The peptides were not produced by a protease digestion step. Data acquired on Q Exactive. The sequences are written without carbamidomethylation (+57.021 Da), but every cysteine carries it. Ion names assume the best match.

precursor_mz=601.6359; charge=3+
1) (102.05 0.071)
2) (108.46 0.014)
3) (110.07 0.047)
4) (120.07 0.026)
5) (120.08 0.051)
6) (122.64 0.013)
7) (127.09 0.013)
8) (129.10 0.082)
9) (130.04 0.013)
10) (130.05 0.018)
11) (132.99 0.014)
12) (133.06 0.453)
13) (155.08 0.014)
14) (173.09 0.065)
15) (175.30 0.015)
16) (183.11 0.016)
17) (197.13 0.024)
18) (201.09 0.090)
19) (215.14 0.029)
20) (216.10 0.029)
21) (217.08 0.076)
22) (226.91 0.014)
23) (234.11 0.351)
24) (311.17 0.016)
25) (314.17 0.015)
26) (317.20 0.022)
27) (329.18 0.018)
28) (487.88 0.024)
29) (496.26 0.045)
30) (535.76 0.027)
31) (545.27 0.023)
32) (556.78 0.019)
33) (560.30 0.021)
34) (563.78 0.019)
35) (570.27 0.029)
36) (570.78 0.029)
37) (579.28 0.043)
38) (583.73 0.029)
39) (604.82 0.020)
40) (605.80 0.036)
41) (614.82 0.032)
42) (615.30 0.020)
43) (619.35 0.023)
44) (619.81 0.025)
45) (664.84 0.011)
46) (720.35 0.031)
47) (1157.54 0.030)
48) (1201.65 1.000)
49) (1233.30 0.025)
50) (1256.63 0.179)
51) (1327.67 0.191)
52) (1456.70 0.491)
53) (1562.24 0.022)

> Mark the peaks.
133.06 y_1 +N, 234.11 y_2 +T, 201.09 b_2 +AE, 329.18 b_3 +K, 535.76 b_9²⁺, 1157.54 b_10 +S, 579.28 b_10²⁺, 1256.63 b_11 +V, 1327.67 b_12 +A, 1456.70 b_13 +E, 216.10 y_2-H2O, 217.08 y_2-NH3, 311.17 b_3-H2O, 545.27 b_5-H2O, 570.27 b_10-H2O²⁺, 570.78 b_10-NH3²⁺, 619.81 b_11-H2O²⁺, 720.35 b_13-NH3²⁺, 173.09 a_2, 197.13 internal-IT-H2O, 215.14 internal-IT, 314.17 internal-AEI, 102.05 E immonium, 110.07 H immonium

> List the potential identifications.
  AEKAYHEQLSVAEITN	99%

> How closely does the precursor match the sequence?
Theoretical m/z 601.6355; mass error +0.7 ppm.

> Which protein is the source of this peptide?
Tubulin alpha-1A chain (TUBA1A, Q71U36), residues 278 to 293; the same sequence is also encoded elsewhere (other genes: 4).